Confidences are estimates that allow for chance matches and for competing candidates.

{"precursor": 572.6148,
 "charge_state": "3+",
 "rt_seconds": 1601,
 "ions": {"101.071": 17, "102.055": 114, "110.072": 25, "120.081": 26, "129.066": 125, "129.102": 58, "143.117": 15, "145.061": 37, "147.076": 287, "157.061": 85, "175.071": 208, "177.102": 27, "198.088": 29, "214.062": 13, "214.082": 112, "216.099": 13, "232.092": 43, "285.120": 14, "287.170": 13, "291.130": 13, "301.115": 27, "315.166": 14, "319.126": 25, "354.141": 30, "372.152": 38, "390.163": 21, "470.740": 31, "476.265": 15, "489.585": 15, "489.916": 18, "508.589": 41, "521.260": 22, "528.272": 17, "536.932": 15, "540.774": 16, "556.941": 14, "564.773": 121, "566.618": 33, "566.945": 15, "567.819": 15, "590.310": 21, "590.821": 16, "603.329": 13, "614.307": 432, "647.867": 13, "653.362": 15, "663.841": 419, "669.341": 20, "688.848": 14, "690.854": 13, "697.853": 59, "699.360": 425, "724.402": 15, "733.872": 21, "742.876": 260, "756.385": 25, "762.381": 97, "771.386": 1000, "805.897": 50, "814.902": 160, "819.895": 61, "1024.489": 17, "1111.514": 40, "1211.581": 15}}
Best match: SSGSAVVSGGSRRSTSSF
How sure: 99%
PTMs: none
Error: -0.5 ppm
Protein: Keratin, type II cytoskeletal 2 epidermal (KRT2, P35908)
Residues: 23-40
Species: Homo sapiens
Peak annotations:
- y10^2+, 521.260
- y11^2+, 564.773
- y12^2+, 614.307
- y13^2+, 663.841
- y14^2+, 699.360
- y15^2+, 742.876
- y16^2+, 771.386
- y17^2+, 814.902
- b2, 175.071
- b3, 232.092
- b4, 319.126
- b5, 390.163
- b15^2+, 688.848
- y10-NH3, 1024.489
- y11-NH3, 1111.514
- y15-H2O^2+, 733.872
- y16-H2O^2+, 762.381
- y17-H2O^2+, 805.897
- b2-H2O, 157.061
- b3-H2O, 214.082
- b4-H2O, 301.115
- b5-H2O, 372.152
- a2, 147.076
- a4, 291.130
- prec-NH3^3+, 566.945
- int. SG, 145.061
- int. GSA-H2O, 198.088
- int. GSA, 216.099
- int. GSAV, 315.166
- imm(F), 120.081

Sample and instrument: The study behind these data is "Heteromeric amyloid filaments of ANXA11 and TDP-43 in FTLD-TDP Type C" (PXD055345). The sample was obtained from Homo sapiens. Sample details: material: prefrontal cortex, sarkosyl-insoluble filament extract; clinical group: FTLD-TDP type C; extract: sarkosyl-insoluble, chymotrypsin digest; fraction: 3. Digestion of the proteins employed chymotrypsin. Recorded with HCD fragmentation (instrument: Q Exactive Plus).